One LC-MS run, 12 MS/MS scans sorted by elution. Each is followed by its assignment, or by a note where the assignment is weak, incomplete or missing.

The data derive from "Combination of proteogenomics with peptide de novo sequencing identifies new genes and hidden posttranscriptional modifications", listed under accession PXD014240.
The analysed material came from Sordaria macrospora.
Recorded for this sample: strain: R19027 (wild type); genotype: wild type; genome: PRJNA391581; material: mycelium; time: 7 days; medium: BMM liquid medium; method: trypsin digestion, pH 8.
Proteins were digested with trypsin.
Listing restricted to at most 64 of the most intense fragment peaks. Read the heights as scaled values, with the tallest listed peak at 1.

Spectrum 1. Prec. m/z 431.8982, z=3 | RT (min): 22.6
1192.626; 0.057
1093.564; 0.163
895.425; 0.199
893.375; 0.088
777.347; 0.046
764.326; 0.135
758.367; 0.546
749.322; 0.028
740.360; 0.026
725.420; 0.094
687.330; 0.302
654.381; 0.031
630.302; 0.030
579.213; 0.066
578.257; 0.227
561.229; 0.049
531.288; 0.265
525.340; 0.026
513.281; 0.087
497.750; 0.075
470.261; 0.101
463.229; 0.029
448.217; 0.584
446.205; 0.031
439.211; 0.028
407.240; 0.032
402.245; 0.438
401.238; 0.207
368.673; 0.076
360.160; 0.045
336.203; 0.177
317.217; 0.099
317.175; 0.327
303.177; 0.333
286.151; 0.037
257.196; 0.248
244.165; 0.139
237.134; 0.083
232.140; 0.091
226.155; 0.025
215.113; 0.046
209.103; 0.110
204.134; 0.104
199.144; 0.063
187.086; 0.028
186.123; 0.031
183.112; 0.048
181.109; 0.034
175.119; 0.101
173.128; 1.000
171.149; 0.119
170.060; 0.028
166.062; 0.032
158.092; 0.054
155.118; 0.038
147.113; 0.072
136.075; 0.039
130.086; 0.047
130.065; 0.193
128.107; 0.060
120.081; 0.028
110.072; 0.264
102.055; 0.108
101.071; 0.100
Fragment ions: a2 173.128, y9 2+ 448.217, y8 758.367, y7 687.330, H immonium 110.072, y9 895.425, internal VVH 336.203, y11 1093.564, internal VV-CO 171.149, internal HA 209.103, y2 204.134, y3 317.217, internal VH 237.134, y10 2+ 497.750, y1 147.113, internal VV 199.144, y12 1192.626, b2-H2O 183.112, y1-NH3 130.086, internal HA-CO 181.109, internal VVHA 407.240, y2-H2O 186.123, y6 630.302, y9-H2O 2+ 439.211, y8-H2O 740.360
Peptide: TVVVHAGTD[Dehydrated]DLGK - 40%; TVVVHAGTDD[Dehydrated]LGK - 40%; TVVVHAGT[Dehydrated]DDLGK - 5%
The fragments leave the site open.

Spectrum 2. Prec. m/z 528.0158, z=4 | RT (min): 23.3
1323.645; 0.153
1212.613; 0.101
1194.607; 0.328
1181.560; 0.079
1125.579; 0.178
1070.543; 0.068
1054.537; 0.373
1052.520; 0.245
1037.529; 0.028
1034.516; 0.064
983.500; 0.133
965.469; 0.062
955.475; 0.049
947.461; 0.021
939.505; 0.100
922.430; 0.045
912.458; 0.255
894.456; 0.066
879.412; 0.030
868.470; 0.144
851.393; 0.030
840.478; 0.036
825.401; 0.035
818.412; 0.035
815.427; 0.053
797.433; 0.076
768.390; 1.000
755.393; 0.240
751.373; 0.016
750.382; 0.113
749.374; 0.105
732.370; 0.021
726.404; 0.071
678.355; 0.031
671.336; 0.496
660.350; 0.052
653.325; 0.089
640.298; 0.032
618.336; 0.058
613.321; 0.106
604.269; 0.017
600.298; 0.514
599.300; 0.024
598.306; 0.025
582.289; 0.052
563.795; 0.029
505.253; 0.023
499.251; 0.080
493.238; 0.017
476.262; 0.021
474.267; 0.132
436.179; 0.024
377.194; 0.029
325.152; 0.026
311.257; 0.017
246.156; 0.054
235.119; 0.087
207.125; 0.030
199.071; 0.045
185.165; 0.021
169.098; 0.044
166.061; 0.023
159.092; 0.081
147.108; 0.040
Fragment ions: y8 768.390, y6 600.298, y7 671.336, b11 1054.537, b13-H2O 1194.607, b8 755.393, b12 1125.579, b14-H2O 1323.645, y8-H2O 750.382, internal PHGAIH 613.321, b13 1212.613, y7-H2O 653.325, internal PH 235.119, y5 499.251, b7 618.336, y6-H2O 582.289, internal TD[Dehydrated] 199.071, internal AP 169.098, internal PH-CO 207.125, y9-H2O 879.412, b4 377.194, b6 505.253, internal PHGAI 476.262
Peptide: AAPHGAIHLADASEPATD[Dehydrated]GPTK - 70%; AAPHGAIHLADASEPATDGPT[Dehydrated]K - 15%
The fragments leave the site open.

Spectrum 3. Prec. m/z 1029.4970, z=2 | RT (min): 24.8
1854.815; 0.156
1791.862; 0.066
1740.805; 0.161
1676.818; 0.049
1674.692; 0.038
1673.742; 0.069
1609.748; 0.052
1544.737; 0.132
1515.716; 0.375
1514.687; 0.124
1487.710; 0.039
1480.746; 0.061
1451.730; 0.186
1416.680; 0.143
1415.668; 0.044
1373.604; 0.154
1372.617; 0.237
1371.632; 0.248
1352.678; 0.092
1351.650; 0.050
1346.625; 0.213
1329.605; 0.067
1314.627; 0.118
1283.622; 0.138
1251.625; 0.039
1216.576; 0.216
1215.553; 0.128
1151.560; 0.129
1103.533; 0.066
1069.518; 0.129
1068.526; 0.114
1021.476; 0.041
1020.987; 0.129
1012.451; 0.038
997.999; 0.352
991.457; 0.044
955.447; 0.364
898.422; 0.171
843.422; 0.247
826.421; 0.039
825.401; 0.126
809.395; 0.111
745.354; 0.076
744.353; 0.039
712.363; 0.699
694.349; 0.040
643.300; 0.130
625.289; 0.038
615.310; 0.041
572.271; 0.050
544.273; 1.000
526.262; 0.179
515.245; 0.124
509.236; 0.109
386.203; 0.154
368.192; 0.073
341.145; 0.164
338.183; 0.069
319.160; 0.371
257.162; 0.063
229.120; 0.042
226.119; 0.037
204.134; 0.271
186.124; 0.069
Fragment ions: y5 544.273, y7 712.363, y3 319.160, y10 955.447, y2 204.134, b9 843.422, b14 1346.625, y11-NH3 2+ 526.262, y9 898.422, internal PQN[Deamidated] 341.145, b4 386.203, b7 643.300, y12-CH4SO 1151.560, precursor-NH3 2+ 1020.987, y12 1215.553, b9-H2O 825.401, b16 1514.687, b5 515.245, y13 1314.627, y11 1068.526, internal PAPQN[Deamidated] 509.236, b4-H2O 368.192, y2-H2O 186.124, b14-NH3 1329.605, b11 1103.533, b3 257.162, b6 572.271, y14 1415.668, y6 615.310, b8 744.353, b7-H2O 625.289, internal PQ 226.119
Peptide: AGKEEGATVM[Oxidation]LGGEPAPQN[Deamidated]GK - 98%

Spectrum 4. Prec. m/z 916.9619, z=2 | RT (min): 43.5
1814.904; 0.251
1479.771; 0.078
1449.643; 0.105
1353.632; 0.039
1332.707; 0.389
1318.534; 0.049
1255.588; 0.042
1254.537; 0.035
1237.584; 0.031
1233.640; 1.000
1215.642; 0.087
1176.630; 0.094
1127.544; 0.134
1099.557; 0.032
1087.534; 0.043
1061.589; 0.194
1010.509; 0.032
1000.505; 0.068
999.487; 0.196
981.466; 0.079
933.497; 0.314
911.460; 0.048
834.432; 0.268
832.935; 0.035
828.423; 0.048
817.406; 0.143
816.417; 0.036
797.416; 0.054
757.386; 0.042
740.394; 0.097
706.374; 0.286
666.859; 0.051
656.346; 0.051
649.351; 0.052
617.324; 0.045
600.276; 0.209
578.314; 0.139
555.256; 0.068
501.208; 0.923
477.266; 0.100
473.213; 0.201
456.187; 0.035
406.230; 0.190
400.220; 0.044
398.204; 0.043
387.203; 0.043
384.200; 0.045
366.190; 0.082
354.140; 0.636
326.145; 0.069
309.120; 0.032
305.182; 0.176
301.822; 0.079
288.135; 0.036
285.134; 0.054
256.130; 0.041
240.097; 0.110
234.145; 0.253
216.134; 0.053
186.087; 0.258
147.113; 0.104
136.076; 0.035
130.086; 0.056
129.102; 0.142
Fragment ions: y13 1233.640, b5 501.208, b4 354.140, y14 1332.707, y10 933.497, y8 706.374, y9 834.432, internal AN 186.087, y2 234.145, b6 600.276, a5 473.213, b10 999.487, y11 1061.589, y4 406.230, y3 305.182, y9-NH3 817.406, y1-H2O 129.102, y6 578.314, b11 1127.544, b3 240.097, y1 147.113, y5 477.266, y15 2+ 740.394, y12 1176.630, y13-H2O 1215.642, y15 1479.771, a4 326.145, y1-NH3 130.086, y16 2+ 797.416, y2-H2O 216.134, y7 649.351, y14 2+ 666.859, y13 2+ 617.324, internal VGDK 400.220, y9-H2O 816.417, y17 2+ 832.935, a11 1099.557, b13-H2O 1237.584
Peptide: N[Ammonia-loss]AANFVGDKVQGATATASK - 60%

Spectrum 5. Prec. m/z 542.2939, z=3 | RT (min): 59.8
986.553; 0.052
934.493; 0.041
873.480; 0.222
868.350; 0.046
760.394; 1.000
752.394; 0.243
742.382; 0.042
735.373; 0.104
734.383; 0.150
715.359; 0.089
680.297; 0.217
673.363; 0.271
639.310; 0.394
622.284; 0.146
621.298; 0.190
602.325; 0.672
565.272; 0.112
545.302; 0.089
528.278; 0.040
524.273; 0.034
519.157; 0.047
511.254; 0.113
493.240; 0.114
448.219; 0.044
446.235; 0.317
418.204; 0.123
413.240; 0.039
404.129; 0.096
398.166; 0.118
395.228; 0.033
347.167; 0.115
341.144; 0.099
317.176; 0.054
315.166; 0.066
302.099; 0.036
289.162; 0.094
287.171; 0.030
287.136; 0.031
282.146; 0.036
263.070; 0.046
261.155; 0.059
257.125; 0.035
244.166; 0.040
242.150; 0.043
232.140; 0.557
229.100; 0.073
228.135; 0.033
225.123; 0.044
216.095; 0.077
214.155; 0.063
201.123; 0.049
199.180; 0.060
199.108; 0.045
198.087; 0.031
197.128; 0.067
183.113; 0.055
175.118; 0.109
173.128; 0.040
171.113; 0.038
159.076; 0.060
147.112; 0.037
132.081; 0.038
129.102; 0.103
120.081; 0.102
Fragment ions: y8 760.394, y6 602.325, y2 232.140, b6 639.310, y4 446.235, y7 673.363, b7 752.394, y9 873.480, b6-H2O 621.298, b7-H2O 734.383, b6-NH3 622.284, internal GPN[Deamidated]Q 398.166, y3 347.167, b5-H2O 493.240, b5 511.254, y1 175.118, b7-NH3 735.373, internal PN[Deamidated]Q 341.144, y5 545.302, internal SAGV 315.166, a2 214.155, internal SA 159.076, internal LS-H2O 183.113, y10 986.553, internal LS 201.123, b2-NH3 225.123, b2 242.150, y8-H2O 742.382, b9-H2O 934.493, y5-NH3 528.278, internal LS-CO 173.128, internal LG 171.113, b3-NH3 282.146, internal AGV 228.135
Peptide: QLGPN[Deamidated]QILSAGVVDGR - 85%; Q[Deamidated]LGPNQILSAGVVDGR - 5%
The fragments leave the site open.

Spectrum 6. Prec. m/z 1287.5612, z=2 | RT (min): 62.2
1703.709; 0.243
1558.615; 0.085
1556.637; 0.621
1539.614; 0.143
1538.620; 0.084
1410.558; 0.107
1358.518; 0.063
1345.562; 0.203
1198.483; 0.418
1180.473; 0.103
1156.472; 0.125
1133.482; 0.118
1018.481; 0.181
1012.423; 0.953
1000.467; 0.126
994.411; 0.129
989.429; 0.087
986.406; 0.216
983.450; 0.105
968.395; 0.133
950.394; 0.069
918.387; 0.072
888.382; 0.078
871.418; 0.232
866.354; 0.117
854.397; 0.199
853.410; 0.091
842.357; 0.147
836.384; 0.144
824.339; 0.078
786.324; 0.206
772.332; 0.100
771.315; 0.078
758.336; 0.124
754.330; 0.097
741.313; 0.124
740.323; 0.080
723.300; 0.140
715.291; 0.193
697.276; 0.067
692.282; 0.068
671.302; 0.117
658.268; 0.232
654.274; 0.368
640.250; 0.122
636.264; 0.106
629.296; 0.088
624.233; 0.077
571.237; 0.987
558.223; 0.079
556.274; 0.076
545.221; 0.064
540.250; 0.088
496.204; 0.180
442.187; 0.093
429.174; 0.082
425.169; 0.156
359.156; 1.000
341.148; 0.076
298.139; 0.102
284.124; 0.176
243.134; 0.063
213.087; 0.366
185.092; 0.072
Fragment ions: y4 359.156, y6 571.237, y11 1012.423, y17 1556.637, b6-NH3 654.274, internal PD 213.087, y18 1703.709, y7 658.268, b8 871.418, y9 786.324, b8-NH3 854.397, y8 715.291, b9 1018.481, internal PDPDA 496.204, internal PDA 284.124, internal PDPD 425.169, y17-H2O 13C 1539.614, y11-H2O 994.411, b9-H2O 1000.467, y13 1156.472, y7-H2O 640.250, b6 671.302, internal PEA 298.139, b7-H2O 754.330, b8-H2O 853.410, y17-H2O 1538.620, internal ANQD 429.174, b5 556.274, y4-H2O 341.148, internal SP 185.092, y8-H2O 697.276, internal PTSDGS 545.221, b2 243.134
Peptide: IEANQDTVFPTSDGSPEAGSPDPDAG - 99%

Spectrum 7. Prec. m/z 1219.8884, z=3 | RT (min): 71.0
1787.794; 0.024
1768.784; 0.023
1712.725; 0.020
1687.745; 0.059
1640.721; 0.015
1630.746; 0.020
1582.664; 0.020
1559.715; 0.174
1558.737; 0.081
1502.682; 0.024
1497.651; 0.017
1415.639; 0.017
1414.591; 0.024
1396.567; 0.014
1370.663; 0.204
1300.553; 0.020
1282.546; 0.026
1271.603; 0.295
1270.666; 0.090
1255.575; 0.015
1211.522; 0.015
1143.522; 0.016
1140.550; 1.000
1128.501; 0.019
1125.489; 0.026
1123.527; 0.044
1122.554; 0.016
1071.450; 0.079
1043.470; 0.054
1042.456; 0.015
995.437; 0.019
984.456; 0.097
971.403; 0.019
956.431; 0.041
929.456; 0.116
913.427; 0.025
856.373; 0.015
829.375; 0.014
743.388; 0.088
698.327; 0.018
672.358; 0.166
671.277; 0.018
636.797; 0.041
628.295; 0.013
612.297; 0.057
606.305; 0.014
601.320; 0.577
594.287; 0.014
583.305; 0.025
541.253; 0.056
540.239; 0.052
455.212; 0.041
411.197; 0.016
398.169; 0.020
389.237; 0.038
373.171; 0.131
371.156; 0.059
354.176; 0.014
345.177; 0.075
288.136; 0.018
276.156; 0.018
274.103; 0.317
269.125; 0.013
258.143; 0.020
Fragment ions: y11 1140.550, y5 601.320, b3 274.103, y12 1271.603, y13 1370.663, y6 672.358, b4 373.171, y9 929.456, b11 984.456, y7 743.388, a4 345.177, internal PTGD 371.156, internal PNGEAA 540.239, y11-NH3 1123.527, internal PDLE 455.212, y3 389.237, y5-H2O 583.305, b10 913.427, b21-H2O 1768.784, internal PNGE 398.169, y2-H2O 258.143, b13 1128.501, y2 276.156, y11-H2O 1122.554, internal PAGAG 354.176, internal PNG 269.125, b7 628.295
Peptide: SDAVPTGDGLAGSAEDASAGGPAGAGM[Oxidation]VMPNGEAAPDLEK isolated at M+1 - 75%; SDAVPTGDGLAGSAEDASAGGP[Oxidation]AGAGMVMPNGEAAPDLEK isolated at M+1 - 15%
The fragments leave the site open.

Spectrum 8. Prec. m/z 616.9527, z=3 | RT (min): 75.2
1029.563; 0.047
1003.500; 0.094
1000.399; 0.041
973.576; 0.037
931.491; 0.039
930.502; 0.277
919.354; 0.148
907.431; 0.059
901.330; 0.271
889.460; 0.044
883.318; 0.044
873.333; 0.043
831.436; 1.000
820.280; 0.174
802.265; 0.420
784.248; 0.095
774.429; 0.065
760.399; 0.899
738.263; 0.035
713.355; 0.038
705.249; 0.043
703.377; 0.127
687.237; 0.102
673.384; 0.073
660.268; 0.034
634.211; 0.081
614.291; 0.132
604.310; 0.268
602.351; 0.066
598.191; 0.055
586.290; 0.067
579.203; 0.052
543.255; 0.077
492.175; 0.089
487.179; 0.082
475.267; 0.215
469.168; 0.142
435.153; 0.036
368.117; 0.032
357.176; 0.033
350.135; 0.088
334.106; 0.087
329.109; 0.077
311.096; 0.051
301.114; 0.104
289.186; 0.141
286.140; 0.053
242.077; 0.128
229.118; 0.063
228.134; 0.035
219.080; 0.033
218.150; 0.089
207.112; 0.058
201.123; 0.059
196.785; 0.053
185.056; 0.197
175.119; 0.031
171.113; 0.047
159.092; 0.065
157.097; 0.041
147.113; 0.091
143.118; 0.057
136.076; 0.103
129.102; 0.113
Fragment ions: y8 831.436, y7 760.399, b9-H2O 802.265, y9 930.502, b10-H2O 901.330, y5 604.310, y4 475.267, b2 185.056, b9 820.280, b10 919.354, b6-H2O 469.168, y3 289.186, b3 242.077, y6 703.377, y1-H2O 129.102, a4 301.114, b8-H2O 687.237, y1 147.113, y2 218.150, internal M[Oxidation]AD 334.106, b6 487.179, b7 634.211, b4 329.109, W immonium 159.092, internal VE 229.118, y2-NH3 201.123, internal VA-CO 143.118, internal ADV 286.140, b4-H2O 311.096, internal VA 171.113, y10 1029.563, b8 705.249, internal GV 157.097, b11-H2O 1000.399, internal TM[Oxidation]AD 435.153, internal VAG 228.134, internal M[Oxidation]A 219.080, internal AGVE 357.176, b5-H2O 368.117
Peptide: SN[Ammonia-loss]GSGTM[Oxidation]ADVVAGVEWAAK - 75%

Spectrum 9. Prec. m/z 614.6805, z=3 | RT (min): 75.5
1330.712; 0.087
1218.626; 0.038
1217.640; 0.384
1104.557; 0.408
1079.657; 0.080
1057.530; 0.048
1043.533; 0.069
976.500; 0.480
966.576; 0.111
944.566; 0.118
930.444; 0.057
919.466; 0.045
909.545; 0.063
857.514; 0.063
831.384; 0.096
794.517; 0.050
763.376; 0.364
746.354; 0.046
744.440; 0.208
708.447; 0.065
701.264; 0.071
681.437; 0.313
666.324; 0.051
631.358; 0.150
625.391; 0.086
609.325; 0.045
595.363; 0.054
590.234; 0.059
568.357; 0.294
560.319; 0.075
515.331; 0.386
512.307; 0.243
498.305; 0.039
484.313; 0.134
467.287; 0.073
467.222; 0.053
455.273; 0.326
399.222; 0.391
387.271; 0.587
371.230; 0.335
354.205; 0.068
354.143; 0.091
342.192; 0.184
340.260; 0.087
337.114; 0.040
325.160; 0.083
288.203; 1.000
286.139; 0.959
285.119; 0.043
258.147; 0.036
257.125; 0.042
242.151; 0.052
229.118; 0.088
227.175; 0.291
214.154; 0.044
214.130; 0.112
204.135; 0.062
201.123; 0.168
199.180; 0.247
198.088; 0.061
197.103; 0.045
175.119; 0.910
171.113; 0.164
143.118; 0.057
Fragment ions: y2 288.203, b3 286.139, y1 175.119, y3 387.271, y8 976.500, y9 1104.557, b4 399.222, y4 515.331, y10 1217.640, y6 763.376, a4 371.230, internal LQGR 455.273, internal IL 227.175, internal IL-CO 199.180, b5 512.307, internal DI-CO 201.123, b2 171.113, a5 484.313, internal GR 214.130, internal DI 229.118, internal ILI 340.260, b6 625.391, b10 1079.657, a2 143.118, internal LQ 242.151, y5 666.324, y6-NH3 746.354, y10 2+ 609.325, internal LQ-CO 214.154, y4-NH3 498.305, a3 258.147
Peptide: LGDILILQGRPC[Trioxidation]QVIR - 90%

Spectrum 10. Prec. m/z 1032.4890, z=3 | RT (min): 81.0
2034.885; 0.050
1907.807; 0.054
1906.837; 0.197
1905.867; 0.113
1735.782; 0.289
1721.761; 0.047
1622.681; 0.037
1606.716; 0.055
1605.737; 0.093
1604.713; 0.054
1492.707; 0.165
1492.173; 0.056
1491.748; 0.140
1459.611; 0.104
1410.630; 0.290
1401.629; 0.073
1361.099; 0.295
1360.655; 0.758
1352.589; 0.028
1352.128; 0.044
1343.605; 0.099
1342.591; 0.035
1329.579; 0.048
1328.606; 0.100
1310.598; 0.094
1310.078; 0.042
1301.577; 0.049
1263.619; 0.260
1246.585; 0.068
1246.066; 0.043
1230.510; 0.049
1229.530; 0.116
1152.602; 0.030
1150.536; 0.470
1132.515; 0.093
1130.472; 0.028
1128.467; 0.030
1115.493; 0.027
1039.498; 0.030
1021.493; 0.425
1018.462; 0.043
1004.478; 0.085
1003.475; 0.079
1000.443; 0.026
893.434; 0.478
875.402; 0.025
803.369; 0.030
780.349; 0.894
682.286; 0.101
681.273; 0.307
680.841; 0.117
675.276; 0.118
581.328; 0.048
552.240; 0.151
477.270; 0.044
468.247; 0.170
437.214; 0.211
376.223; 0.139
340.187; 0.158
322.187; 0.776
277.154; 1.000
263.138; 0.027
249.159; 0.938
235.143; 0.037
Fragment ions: b2 277.154, a2 249.159, y6 780.349, y2 322.187, y7 893.434, y9 1150.536, y8 1021.493, b16 1735.782, y10 1263.619, y3 437.214, y16 1906.837, internal PLEQ 468.247, internal PLE 340.187, y4 552.240, b3 376.223, y11 2+ 680.841, y9-H2O 1132.515, y8-H2O 13C 1004.478, y8-H2O 1003.475, y25-NH3 2+ 1401.629, y10-NH3 1246.585, y23-NH3 2+ 1301.577, internal PLEQI 581.328, b4 477.270, internal YV-CO 235.143, internal YV 263.138
Peptide: IYVTEN[Ammonia-loss]GTSLKGENDMPLEQIVEDDFR - 60%

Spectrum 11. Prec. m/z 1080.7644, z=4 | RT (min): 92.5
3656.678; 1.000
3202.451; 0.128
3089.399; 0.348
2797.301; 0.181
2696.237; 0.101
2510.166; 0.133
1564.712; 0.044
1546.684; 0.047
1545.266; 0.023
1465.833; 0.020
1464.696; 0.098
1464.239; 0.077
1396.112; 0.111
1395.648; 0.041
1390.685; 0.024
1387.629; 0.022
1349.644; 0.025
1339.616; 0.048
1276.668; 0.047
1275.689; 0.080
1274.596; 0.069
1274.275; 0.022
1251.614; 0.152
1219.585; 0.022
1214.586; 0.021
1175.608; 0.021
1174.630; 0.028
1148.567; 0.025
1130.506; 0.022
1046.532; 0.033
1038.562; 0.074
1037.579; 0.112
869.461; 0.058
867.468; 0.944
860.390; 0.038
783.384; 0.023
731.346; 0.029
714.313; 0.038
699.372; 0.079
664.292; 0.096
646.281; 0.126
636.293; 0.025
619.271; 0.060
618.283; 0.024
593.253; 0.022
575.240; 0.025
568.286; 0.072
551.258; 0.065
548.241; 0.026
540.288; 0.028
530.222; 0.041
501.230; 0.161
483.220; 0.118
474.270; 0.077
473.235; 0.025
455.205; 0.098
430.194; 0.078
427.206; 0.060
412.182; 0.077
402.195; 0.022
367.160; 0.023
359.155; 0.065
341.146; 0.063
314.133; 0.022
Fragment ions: y31 3656.678, y8 867.468, y26 3089.399, y24 2797.301, b6 501.230, b7-H2O 646.281, b6-H2O 483.220, y10 1037.579, internal PGNW 455.205, b7 664.292, y12 1275.689, y6 699.372, b5 430.194, y4 474.270, b5-H2O 412.182, internal PGNWL 568.286, b4 359.155, b4-H2O 341.146, b27-H2O 2+ 1564.712, y18 2+ 1046.532, internal PGNWLY 731.346, y11 1174.630, a6 473.235, a7 636.293, y13 1390.685, a5 402.195, y31 3+ 1219.585
Peptide: AGETAAYPGNWLYETWSESDLKEW[Dioxidation]LDTHGIPAPQPTTR - 25%; AGETAAYPGNWLYETW[Dioxidation]SESDLKEWLDTHGIPAPQPTTR - 5%; AGETAAYPGNW[Dioxidation]LYETWSESDLKEWLDTHGIPAPQPTTR - 5%
The fragments leave the site open.

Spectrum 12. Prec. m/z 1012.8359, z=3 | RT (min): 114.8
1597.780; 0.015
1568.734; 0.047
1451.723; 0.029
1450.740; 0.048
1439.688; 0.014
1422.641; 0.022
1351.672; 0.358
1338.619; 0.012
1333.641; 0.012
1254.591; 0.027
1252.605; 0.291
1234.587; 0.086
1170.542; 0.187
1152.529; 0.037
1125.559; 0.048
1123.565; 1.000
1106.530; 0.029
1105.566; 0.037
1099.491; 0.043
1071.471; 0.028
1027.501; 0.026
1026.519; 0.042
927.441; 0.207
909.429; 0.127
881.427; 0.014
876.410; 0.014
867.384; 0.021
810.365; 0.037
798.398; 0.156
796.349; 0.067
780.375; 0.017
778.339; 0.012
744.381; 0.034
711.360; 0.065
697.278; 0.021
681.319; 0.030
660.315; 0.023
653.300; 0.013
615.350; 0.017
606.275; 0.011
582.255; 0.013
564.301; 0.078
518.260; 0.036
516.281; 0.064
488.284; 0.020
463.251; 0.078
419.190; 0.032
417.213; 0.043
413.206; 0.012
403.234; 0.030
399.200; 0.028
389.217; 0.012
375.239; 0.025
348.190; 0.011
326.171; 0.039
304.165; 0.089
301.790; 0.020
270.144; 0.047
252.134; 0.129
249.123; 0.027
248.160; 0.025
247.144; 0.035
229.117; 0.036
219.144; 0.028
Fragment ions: y10 1123.565, y12 1351.672, y11 1252.605, y8 927.441, b10 1170.542, y7 798.398, internal PAT-H2O 252.134, b8 909.429, b3 304.165, y11-H2O 1234.587, y5 564.301, y4 463.251, b7 796.349, y6 711.360, internal PATFV 516.281, y13 1450.740, b14-H2O 1568.734, internal PAT 270.144, internal PATF 417.213, y9 1026.519, internal VEP 326.171, b10-H2O 1152.529, internal DI 229.117, b5 518.260, internal FV 247.144, internal DIW[Trp->Kynurenin] 419.190, b4 403.234, b6 681.319, y10-NH3 1106.530, internal TF 249.123, a4 375.239, y2 248.160, internal PATFVV 615.350, b13 1439.688, internal YDIW[Trp->Kynurenin] 582.255, b7-H2O 778.339, b12 1338.619, internal TFV 348.190
Peptide: VGFVDYDIW[Trp->Kynurenin]APATFVVEPVESFTSQTK - 90%